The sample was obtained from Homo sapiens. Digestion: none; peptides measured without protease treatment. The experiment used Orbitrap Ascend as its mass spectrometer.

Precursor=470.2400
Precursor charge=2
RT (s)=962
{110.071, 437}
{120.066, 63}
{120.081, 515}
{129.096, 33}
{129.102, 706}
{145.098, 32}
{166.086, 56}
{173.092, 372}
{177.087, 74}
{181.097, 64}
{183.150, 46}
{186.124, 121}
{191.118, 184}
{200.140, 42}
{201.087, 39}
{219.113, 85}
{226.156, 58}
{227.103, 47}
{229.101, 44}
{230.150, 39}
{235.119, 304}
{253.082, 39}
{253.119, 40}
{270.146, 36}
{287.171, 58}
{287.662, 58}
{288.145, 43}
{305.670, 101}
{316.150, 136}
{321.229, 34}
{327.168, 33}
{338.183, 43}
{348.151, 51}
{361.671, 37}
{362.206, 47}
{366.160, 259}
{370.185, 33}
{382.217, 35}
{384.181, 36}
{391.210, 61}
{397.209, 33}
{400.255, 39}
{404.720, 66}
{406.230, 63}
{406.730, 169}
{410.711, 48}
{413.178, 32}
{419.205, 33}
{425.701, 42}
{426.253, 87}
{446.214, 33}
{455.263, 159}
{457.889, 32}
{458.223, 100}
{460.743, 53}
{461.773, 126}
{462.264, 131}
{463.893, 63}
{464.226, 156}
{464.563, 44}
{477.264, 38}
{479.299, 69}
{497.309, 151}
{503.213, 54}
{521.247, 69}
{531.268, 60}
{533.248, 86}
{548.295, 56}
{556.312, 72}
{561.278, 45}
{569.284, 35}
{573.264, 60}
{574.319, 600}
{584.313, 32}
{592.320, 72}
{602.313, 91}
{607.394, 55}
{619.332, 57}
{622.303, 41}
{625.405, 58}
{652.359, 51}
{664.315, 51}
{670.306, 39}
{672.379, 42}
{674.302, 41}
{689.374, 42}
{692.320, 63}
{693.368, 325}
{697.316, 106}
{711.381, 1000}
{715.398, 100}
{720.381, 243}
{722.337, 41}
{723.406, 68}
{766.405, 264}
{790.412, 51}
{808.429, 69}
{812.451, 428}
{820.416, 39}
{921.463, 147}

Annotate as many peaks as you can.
[(120.066, "y1 +T"), (406.230, "y4 +TGK"), (477.264, "y5 +A"), (574.319, "y6 +P"), (287.662, "y6++"), (711.381, "y7 +H"), (808.429, "y8 +P"), (404.720, "y8++"), (229.101, "b2 +MP"), (366.160, "b3 +H"), (692.320, "b7"), (820.416, "b8 +K"), (410.711, "b8++"), (230.150, "y2-H2O"), (287.171, "y3-H2O"), (556.312, "y6-H2O"), (693.368, "y7-H2O"), (348.151, "b3-H2O"), (674.302, "b7-H2O"), (270.146, "int PAT"), (327.168, "int PATG"), (455.263, "int PATGK"), (561.278, "int PHPATG"), (110.071, "Imm-H")]

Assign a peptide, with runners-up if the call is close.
{"MPHPATGKT": "almost certain"}
Further peaks fit a co-eluting peptide: FAAKPHNPG (2+), giving y2 173.092, b2 219.113, y5 521.247, b6 652.359, y7 720.381, b7 766.405